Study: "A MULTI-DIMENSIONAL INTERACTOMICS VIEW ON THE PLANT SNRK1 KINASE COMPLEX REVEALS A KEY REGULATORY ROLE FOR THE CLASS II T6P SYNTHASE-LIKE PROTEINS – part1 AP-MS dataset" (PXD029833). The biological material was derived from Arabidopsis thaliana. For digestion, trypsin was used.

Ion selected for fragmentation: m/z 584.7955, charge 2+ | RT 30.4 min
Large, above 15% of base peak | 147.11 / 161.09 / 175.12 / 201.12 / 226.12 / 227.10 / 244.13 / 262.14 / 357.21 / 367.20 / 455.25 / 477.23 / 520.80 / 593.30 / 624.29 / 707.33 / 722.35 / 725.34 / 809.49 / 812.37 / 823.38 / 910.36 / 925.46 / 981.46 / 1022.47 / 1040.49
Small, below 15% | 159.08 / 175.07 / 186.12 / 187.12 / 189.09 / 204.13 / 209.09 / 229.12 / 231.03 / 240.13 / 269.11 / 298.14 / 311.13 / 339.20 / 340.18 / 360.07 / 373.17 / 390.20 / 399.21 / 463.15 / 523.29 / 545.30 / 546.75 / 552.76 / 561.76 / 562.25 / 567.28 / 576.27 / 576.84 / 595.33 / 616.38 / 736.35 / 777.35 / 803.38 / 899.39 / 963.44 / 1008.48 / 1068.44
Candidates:
* KDISTFSQDK (99%)
PTMs: none
Molecular formula: C50H81N13O19
Theoretical neutral mass: 1167.5772 Da
Error: -0.6 ppm
Intensity explained: 58%
Taxon: Arabidopsis thaliana
Order taken from the database: none
Assigned peaks: 147.11 -> y1; 161.09 -> internal-ST-CO; 189.09 -> internal-ST; 201.12 -> internal-IS; 226.12 -> b2-H2O; 227.10 -> b2-NH3; 229.12 -> internal-DI; 244.13 -> b2; 262.14 -> y2; 339.20 -> b3-H2O; 340.18 -> b3-NH3; 357.21 -> b3; 373.17 -> y3-NH3; 390.20 -> y3; 477.23 -> y4; 545.30 -> b5; 624.29 -> y5; 707.33 -> y6-H2O; 725.34 -> y6; 812.37 -> y7; 925.46 -> y8; 1022.47 -> b9; 1040.49 -> y9